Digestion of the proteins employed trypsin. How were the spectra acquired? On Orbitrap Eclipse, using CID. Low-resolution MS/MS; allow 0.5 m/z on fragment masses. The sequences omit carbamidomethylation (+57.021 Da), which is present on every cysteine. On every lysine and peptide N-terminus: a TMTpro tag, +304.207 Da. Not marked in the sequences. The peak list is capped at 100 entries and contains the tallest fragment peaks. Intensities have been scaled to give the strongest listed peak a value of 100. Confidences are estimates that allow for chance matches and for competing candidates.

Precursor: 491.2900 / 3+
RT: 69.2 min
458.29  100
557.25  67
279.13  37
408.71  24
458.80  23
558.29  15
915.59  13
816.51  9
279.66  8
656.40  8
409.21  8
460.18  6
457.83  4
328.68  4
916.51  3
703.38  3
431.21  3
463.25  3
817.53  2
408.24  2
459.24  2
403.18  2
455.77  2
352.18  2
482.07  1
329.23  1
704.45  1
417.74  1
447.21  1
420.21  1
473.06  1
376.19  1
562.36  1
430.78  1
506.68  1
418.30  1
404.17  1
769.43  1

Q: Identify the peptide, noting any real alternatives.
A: ADVLLVPGGGNR 0.99

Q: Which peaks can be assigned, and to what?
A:
m/z 460.18: y5
m/z 557.25: y6
m/z 279.13: y6++
m/z 656.40: y7
m/z 328.68: y7++
m/z 769.43: y8
m/z 703.38: b4
m/z 816.51: b5
m/z 408.71: b5++
m/z 915.59: b6
m/z 458.29: b6++
m/z 463.25: a2
m/z 558.29: y6 isotope
m/z 704.45: b4 isotope
m/z 817.53: b5 isotope
m/z 916.51: b6 isotope

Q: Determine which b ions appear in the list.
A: b4, b5 and b6.

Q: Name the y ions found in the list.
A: y5, y6, y7 and y8.

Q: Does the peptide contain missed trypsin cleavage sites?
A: There are none.